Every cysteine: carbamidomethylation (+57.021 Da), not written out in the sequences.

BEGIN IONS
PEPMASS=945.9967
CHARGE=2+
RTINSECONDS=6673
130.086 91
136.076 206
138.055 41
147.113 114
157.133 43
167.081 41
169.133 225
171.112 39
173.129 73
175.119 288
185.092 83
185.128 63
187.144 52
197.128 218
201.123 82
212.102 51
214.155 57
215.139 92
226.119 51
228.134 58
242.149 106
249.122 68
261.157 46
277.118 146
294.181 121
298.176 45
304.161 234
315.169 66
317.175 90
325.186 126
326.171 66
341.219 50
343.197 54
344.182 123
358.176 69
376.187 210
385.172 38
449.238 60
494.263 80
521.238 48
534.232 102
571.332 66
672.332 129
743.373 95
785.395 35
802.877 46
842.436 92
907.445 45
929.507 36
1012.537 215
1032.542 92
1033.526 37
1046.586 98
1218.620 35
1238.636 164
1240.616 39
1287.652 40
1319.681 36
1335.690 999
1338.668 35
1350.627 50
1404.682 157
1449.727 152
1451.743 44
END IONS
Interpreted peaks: int(PV-CO) 169.133, int(GI) 171.112, int(TV-CO) 173.129, y1 175.119, int(LT-CO) 187.144, int(PV) 197.128, int(TV) 201.123, int(NP) 212.102, a2 214.155, int(LT) 215.139, int(AGP) 226.119, int(VAG) 228.134, b2 242.149, y2 304.161, int(TVN) 315.169, b3-H2O 325.186, b3-NH3 326.171, int(GIVA) 341.219, b3 343.197, int(PPEGI) 494.263, y6 672.332, y7 743.373, y8 842.436, y10 1012.537, b10-NH3 1032.542, y12 1238.636, y13 1335.690, y14 1449.727
Sequences that fit:
- QLTVNPPEGIVAGPVDER (confidence 99%)
Mods: none; Mass error: -3.1 ppm; Backbone bonds with an ion: 11 of 17; Species: Schistosoma mansoni; Precursor neutral mass: 1889.979 Da; Stretches of unproven order: Q1-L2, P7-E8, G9-I10, G13-D16

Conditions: Material from Schistosoma mansoni was analysed. The sample: material: male head; time: adult, 45 days after mouse infection; sex: male. Protease used: trypsin.